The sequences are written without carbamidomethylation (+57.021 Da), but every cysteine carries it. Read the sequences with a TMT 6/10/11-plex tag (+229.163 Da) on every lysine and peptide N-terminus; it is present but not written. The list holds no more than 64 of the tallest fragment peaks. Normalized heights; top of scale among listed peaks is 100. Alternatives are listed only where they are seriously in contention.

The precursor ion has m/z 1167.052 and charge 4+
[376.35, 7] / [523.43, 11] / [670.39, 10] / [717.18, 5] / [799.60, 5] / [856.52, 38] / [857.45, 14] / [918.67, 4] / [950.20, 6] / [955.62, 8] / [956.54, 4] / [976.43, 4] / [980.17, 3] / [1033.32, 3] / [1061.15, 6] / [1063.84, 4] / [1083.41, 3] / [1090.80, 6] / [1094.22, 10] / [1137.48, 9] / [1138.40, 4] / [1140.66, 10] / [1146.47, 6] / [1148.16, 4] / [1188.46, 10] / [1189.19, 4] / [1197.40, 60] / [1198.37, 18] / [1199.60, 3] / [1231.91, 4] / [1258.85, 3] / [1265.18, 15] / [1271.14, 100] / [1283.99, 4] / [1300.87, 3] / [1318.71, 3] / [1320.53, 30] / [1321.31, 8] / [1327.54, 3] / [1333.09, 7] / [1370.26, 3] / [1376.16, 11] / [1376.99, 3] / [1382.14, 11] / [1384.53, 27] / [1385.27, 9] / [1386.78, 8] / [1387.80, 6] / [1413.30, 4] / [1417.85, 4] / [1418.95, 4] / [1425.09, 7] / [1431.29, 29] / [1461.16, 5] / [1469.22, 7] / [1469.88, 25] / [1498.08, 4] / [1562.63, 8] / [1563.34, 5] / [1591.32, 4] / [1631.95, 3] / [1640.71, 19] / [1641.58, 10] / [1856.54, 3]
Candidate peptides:
* DYGPRPDADSESDNSDNNTIFVQGLGEGVSTDQVGEFFK [99%]
Molecular formula: C195[13C]8H304N50[15N]2O74
Calculated mass: 4664.1832 Da
Cleavages seen: 15 of 38
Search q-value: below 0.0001
Taxon: Rattus norvegicus
Neutral mass: 4664.179 Da
Residues the ladder does not order: D1-S15, D16-T19, G24-L25, G26-E27, G28-V29, S30-Q33
Matched peaks:
376.35  y(1)
523.43  y(2)
670.39  y(3)
799.60  y(4)
856.52  y(5)
955.62  y(6)
1386.78  y(10)
950.20  y(16)^2+
1063.84  y(18)^2+
1137.48  y(19)^2+
918.67  b(15)^2+
1140.66  b(19)^2+
1197.40  b(20)^2+
1320.53  b(22)^2+
1384.53  b(23)^2+
1469.22  b(25)^2+
1562.63  b(27)^2+
1640.71  b(29)^2+
1188.46  b(20)-H2O^2+ or b(20)-NH3^2+
857.45  y(5) isotope
956.54  y(6) isotope
1387.80  y(10) isotope

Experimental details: The sample under study is from Rattus norvegicus. Sample conditions: strain: Han Wistar (RjHan:WI); time: 12 weeks on diet; diet: CDAA and CSAA animals mixed in one TMT plex. Protease for the digest: trypsin. The instrument in this experiment was Orbitrap Fusion Lumos; ions were fragmented by CID. Low-resolution MS/MS; allow 0.5 m/z on fragment masses.